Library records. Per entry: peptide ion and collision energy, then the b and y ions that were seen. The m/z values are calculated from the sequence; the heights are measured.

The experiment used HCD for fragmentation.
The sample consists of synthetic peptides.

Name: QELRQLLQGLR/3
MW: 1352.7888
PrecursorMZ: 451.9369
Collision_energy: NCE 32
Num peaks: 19
175.12 29 y1
237.15 1 y4^2+
258.11 3 b2
288.20 4 y2
293.69 1 y5^2+
345.22 46 y3
384.72 1 b6^2+
473.28 100 y4
492.31 10 y8^2+
527.29 15 b4
548.85 52 y9^2+
586.37 36 y5
590.35 1 b10^2+
613.37 20 y10^2+
655.35 5 b5
699.45 5 y6
768.44 4 b6
827.51 3 y7
881.52 2 b7

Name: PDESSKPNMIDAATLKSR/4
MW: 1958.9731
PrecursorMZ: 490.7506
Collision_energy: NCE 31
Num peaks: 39
175.12 21 y1
195.63 5 y3^2+
213.09 66 b2
252.17 18 y4^2+
262.15 37 y2
302.69 39 y5^2+
338.21 18 y6^2+
342.13 29 b3
371.17 5 b7^2+
373.73 47 y7^2+
390.25 100 y3
429.16 13 b4
431.24 32 y8^2+
439.57 37 y12^3+
487.79 26 y9^2+
493.72 13 b9^2+
503.33 71 y4
511.28 8 y14^3+
516.19 8 b5
540.29 34 y15^3+
553.31 21 y10^2+
583.31 55 y16^3+
604.38 79 y5
607.77 45 b11^2+
610.33 18 y11^2+
621.65 92 y17^3+
643.29 18 b12^2+
644.29 16 b6
658.85 68 y12^2+
675.41 34 y6
678.81 5 b13^2+
722.90 5 y13^2+
746.45 24 y7
766.42 8 y14^2+
809.93 16 y15^2+
861.48 61 y8
974.56 11 y9
986.42 3 b9
1105.60 3 y10

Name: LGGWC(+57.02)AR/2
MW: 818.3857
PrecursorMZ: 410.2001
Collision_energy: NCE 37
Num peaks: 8
171.11 14 b2
175.12 26 y1
228.13 2 b3
246.16 9 y2
406.19 30 y3
592.27 9 y4
649.29 30 y5
706.31 100 y6

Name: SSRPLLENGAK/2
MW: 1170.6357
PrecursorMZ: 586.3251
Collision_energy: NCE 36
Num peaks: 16
147.11 100 y1
175.07 8 b2
218.15 32 y2
275.17 35 y3
331.17 48 b3
389.21 18 y4
449.24 12 b8^2+
477.75 32 b9^2+
518.26 15 y5
541.31 20 b5
654.39 62 b6
783.44 80 b7
841.48 43 y8
897.48 12 b8
954.50 83 b9
1025.54 52 b10

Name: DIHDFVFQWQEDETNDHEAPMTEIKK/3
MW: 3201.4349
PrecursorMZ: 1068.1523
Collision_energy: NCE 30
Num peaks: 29
147.11 23 y1
275.21 52 y2
366.18 97 b3
388.29 32 y3
481.20 100 b4
517.33 6 y4
592.31 32 y10^2+
618.38 10 y5
628.27 90 b5
727.34 97 b6
757.37 19 y13^2+
821.89 10 y14^2+
846.48 77 y7
874.41 39 b7
879.40 10 y15^2+
917.51 58 y8
1002.47 39 b8
1046.56 35 y9
1100.99 29 y18^2+
1143.47 19 b18^2+
1165.02 10 y19^2+
1178.99 19 b19^2+
1183.61 23 y10
1188.55 10 b9
1238.56 52 y20^2+
1288.09 19 y21^2+
1361.63 23 y22^2+
1408.08 10 b23^2+
1419.14 19 y23^2+

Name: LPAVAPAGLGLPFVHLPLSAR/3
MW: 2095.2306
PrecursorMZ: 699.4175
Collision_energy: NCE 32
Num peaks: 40
175.12 4 y1
211.14 21 b2
246.16 1 y2
282.18 34 b3
333.19 2 y3
381.25 22 b4
397.24 10 y7^2+
446.77 3 y8^2+
452.29 22 b5
543.32 67 y5
568.83 32 y10^2+
620.38 1 b7
625.37 4 y11^2+
653.89 8 y12^2+
656.41 24 y6
677.40 6 b8
710.43 4 y13^2+
720.92 5 b15^2+
738.94 11 y14^2+
774.46 7 y15^2+
777.46 1 b16^2+
790.48 1 b9
793.47 40 y7
822.98 88 y16^2+
847.50 13 b10
858.50 33 y17^2+
892.54 10 y8
908.04 9 y18^2+
943.55 9 y19^2+
960.59 9 b11
992.08 2 y20^2+
1039.60 7 y9
1136.66 100 y10
1204.71 1 b13
1249.74 4 y11
1303.78 2 b14
1306.76 15 y12
1419.85 1 y13
1476.87 2 y14
1644.96 2 y16

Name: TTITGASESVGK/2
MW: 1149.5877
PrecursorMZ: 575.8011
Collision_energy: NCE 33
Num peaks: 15
147.11 3 y1
203.10 34 b2
204.13 13 y2
303.20 10 y3
316.19 4 b3
390.23 18 y4
417.23 4 b4
519.28 6 y5
545.29 1 b6
606.31 16 y6
677.35 11 y7
734.37 64 y8
835.42 100 y9
948.50 37 y10
1049.55 2 y11

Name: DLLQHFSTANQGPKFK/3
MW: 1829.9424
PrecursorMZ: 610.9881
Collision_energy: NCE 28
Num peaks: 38
147.11 18 y1
229.12 86 b2
288.68 7 y5^2+
294.18 19 y2
342.20 28 b3
352.71 5 y6^2+
409.73 26 y7^2+
421.21 4 b7^2+
422.28 4 y3
445.25 13 y8^2+
470.26 3 b4
471.74 3 b8^2+
495.77 6 y9^2+
507.26 6 b9^2+
519.33 26 y4
539.29 11 y10^2+
564.28 8 b10^2+
576.35 76 y5
607.32 16 b5
612.82 38 y11^2+
628.31 10 b11^2+
656.82 5 b12^2+
681.35 100 y12^2+
704.41 19 y6
745.38 45 y13^2+
754.39 11 b6
801.92 95 y14^2+
818.45 38 y7
841.42 14 b7
842.93 15 b15^2+
889.49 14 y8
942.47 15 b8
990.54 6 y9
1013.51 16 b9
1077.57 12 y10
1127.55 10 b10
1224.64 6 y11
1312.63 4 b12

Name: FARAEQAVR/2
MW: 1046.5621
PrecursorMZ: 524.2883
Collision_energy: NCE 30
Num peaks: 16
175.12 100 y1
219.11 20 b2
274.19 6 y2
345.22 7 y3
352.18 6 b6^2+
375.21 18 b3
387.70 16 b7^2+
415.24 11 y7^2+
450.75 9 y8^2+
473.28 42 y4
575.29 28 b5
602.33 17 y5
673.36 40 y6
703.35 12 b6
774.39 44 b7
873.46 60 b8